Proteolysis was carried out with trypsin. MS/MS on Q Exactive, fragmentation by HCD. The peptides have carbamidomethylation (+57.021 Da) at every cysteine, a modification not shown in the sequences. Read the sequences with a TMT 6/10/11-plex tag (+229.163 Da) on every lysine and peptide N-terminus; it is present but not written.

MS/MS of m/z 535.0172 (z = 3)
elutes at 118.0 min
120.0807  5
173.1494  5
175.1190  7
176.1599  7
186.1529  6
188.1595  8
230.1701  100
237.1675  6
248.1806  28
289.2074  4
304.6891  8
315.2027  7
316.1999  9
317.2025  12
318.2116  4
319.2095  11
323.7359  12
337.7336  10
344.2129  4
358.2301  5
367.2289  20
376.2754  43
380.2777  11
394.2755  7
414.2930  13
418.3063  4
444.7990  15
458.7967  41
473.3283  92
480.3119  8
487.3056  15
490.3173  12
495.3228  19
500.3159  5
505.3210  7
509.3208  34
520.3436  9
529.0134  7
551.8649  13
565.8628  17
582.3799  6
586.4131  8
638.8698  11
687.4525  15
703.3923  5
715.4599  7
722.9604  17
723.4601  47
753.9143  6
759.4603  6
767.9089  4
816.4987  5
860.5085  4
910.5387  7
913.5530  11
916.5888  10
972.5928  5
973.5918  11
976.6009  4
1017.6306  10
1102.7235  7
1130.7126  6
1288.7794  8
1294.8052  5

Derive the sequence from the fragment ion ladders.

Taking the precursor at m/z 535.0172 with its charge of 3+, we get a neutral mass of 1602.030 Da.

y-ion series, C-terminus onward, starting at 19.018 (water plus a proton):
y1 376.2754: +357.2576 = K(+229.16)
y2 473.3283: +97.0529 = P
y3 586.4131: +113.0848 = L/I
y5 816.4987: +230.0856 = tentatively E + T, order unknown
From the final y ion to the whole peptide (MH+): 786.54 = an unassigned stretch

The b-ion series, read from the N-terminus, with a start of 1.007 (one proton):
b1 317.2025: +316.1952 = S with the terminal +229.16
b? 916.5888: +599.3863 = an unassigned stretch
b? 1017.6306: +101.0418 = T
b? 1130.7126: +113.0820 = L/I
From the last b ion to the whole peptide (MH+ - H2O): 454.31 = tentatively K(+229.16) + P, order unknown

b 317.2025 plus y 816.4987 differs from the neutral mass plus two protons by 470.34 = tentatively K(+229.16) + L/I, order unknown
b 916.5888 plus y 816.4987 differs from the neutral mass plus two protons by 129.04 = E

The steps fix S[gap 470.34]ETLPK, where a mass stands for residues that they leave open. L is written for L/I.

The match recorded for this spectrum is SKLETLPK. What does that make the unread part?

470.34 Da is K[TMT6plex]L, whose residues add up to 470.342.
Whole peptide: calculated 1602.032 Da, measured 1602.030.

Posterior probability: 0.99
Fragment matches:
230.1701,whole tag
237.1675,y2(2+)
289.2074,a1
317.2025,b1
337.7336,b2(2+)
376.2754,y1
394.2755,b3(2+)
458.7967,b4(2+)
473.3283,y2
500.3159,b5-H2O(2+)
509.3208,b5(2+)
529.0134,precursor-H2O(3+)
565.8628,b6(2+)
586.4131,y3
816.4987,y5
916.5888,b4
1017.6306,b5
1102.7235,a6
1130.7126,b6